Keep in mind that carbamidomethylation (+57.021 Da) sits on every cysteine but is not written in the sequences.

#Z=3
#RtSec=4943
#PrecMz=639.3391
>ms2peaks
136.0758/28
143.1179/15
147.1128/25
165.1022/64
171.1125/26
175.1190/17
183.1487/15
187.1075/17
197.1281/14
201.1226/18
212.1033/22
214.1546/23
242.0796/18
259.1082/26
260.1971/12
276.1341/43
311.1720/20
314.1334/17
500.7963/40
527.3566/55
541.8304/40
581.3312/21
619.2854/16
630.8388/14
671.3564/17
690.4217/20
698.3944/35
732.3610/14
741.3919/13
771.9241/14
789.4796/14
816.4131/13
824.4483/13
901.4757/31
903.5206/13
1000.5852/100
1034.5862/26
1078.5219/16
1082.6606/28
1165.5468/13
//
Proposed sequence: VDFNVPIKDGVITNDNR (fairly high, 90%)
Chemical formula: C83H134N24O28
Monoisotopic mass: 1914.9799 Da
Fragment assignments: 175.1190 (y1), 187.1075 (a2), 619.2854 (y5), 671.3564 (y12++), 732.3610 (y6)

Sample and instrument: The protease here was trypsin.